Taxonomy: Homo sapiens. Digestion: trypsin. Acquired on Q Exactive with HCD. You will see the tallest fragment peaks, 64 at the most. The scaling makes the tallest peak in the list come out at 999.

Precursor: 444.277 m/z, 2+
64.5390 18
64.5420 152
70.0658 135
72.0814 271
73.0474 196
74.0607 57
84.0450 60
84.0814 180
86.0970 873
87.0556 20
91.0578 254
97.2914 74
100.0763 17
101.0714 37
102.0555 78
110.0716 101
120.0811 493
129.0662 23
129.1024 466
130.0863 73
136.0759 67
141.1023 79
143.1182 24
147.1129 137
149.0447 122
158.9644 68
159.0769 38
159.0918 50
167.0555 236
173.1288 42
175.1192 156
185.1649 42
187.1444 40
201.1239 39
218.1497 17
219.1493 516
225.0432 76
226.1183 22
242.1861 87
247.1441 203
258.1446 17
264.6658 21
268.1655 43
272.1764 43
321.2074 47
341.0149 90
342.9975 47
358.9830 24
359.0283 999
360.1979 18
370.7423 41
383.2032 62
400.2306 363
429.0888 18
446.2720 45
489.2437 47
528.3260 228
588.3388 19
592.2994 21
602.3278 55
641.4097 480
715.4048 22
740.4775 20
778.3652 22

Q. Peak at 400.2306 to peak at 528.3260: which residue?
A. The distance between the peaks is 128.0954, which fits the residue mass of lysine (K), 128.0950.

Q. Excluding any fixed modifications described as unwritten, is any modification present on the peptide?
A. None to report.

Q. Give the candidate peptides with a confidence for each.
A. FVLKPQR (0.98)

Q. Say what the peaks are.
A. 86.0970 [imm. L/I], 219.1493 [a2], 120.0811 [imm. F], 641.4097 [y5], 400.2306 [y3], 72.0814 [imm. V], 528.3260 [y4], 247.1441 [b2], 84.0814 [imm. K-NH3], 175.1192 [y1], 70.0658 [imm. P], 242.1861 [internal LK], 383.2032 [y3-NH3], 84.0450 [imm. Q-NH3], 321.2074 [y5++], 370.7423 [y6++], 101.0714 [imm. Q], 226.1183 [internal PQ], 264.6658 [y4++], 740.4775 [y6]

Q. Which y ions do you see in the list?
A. y1, y3, y4, y5 and y6.

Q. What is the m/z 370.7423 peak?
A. m/z 370.7423 is y6++: the last 6 residues (VLKPQR), charge 2+.